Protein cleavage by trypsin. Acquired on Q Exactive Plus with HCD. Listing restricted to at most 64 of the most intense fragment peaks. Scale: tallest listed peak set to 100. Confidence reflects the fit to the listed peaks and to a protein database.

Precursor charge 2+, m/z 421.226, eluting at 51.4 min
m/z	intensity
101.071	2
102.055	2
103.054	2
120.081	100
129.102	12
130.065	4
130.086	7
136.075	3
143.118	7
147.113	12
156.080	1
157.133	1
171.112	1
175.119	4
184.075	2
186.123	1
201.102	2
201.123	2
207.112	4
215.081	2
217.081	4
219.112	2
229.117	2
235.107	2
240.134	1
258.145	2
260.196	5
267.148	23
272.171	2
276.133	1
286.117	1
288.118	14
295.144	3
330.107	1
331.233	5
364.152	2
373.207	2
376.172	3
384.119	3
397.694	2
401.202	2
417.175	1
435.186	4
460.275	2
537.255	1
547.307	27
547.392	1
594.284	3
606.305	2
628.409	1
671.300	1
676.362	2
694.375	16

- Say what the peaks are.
  102.055 is imm E; 120.081 is imm F; 129.102 is y1-18; 130.086 is y1-17; 147.113 is y1; 207.112 is int(FS-28); 217.081 is int(SE); 235.107 is int(FS); 260.196 is y2; 267.148 is a2; 288.118 is int(SEA); 295.144 is b2; 331.233 is y3; 364.152 is int(FSE); 401.202 is int(SEAI); 435.186 is int(FSEA); 460.275 is y4; 547.307 is y5; 676.362 is y6-18; 694.375 is y6

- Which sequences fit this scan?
  FFSEAIK
Match confidence: 99%

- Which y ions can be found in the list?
  y1, y2, y3, y4, y5 and y6.